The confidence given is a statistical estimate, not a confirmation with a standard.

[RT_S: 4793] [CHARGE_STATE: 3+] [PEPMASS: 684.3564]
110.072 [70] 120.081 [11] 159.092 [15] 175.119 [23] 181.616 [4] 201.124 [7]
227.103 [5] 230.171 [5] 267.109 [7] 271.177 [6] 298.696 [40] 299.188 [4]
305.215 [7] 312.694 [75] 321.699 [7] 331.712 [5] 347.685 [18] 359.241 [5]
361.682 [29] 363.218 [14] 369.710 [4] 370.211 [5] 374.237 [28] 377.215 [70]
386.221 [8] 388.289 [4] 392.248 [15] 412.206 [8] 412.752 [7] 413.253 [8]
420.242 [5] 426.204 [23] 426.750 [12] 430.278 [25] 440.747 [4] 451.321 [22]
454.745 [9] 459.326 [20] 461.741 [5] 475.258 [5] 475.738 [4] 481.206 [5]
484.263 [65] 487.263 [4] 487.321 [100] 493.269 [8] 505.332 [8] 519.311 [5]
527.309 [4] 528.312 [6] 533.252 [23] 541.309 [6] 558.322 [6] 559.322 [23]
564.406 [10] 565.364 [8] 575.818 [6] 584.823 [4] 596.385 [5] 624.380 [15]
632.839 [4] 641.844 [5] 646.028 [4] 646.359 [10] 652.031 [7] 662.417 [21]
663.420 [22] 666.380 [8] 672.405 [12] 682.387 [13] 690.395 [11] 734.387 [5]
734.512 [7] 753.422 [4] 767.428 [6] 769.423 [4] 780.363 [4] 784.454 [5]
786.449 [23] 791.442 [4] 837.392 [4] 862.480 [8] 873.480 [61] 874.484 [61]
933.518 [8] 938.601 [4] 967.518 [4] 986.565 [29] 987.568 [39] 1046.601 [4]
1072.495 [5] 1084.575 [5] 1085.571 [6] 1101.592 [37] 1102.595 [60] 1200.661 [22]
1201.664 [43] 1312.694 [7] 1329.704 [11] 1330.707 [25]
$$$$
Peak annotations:
- 175.119: y1 +R
- 359.241: y3 +AL
- 430.278: y4 +A
- 559.322: y5 +E
- 672.405: y6 +L
- 786.449: y7 +N
- 873.480: y8 +S
- 986.565: y9 +I
- 1101.592: y10 +D
- 1200.661: y11 +V
- 1329.704: y12 +E
- 361.682: b3++ +[+304.2071]-S[+79.9663]IH
- 426.204: b4++ +E
- 475.738: b5++ +V
- 533.252: b6++ +D
- 271.177: y2-NH3
- 413.253: y4-NH3
- 541.309: y5-H2O
- 769.423: y7-NH3
- 1084.575: y10-NH3
- 487.321: b2-H3PO4
- 624.380: b3-H3PO4
- 312.694: b3-H3PO4++
- 753.422: b4-H3PO4
- 377.215: b4-H3PO4++
- 426.750: b5-H3PO4++
- 967.518: b6-H3PO4
- 484.263: b6-H3PO4++
- 201.124: int IS
- 267.109: int HE
- 481.206: int HEVD
- 110.072: imm(H)
- 305.215: cleaved tag
- 874.484: y8 isotope
- 1085.571: y10-NH3 isotope
Rank 1: [+304.2071]-S[+79.9663]IHEVDISNLEAALR
Conf.: firm, 99%
Chemical formula: C79[13C]7H145N22[15N]2O31P
Mass error: +2.6 ppm
Explained intensity: 56%
Backbone bonds with an ion: 11 of 14
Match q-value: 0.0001
Measured neutral mass: 2050.047 Da
Order taken from the database: S1-H3, A13-L14

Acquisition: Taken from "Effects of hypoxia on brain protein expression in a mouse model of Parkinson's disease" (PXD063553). The analysed material came from Mus musculus. Conditions of this sample: strain: C57BL/6J; material: substantia nigra; extract: phosphopeptide enrichment (Fe-NTA); method: TMTpro multiplex, Orbitrap LC-MS/MS; mixed conditions: alpha-synuclein monomer or preformed fibril injection, normoxia (21% oxygen) or hypoxia (11% oxygen). Enzymatic digestion was performed using trypsin. Fragmented by HCD.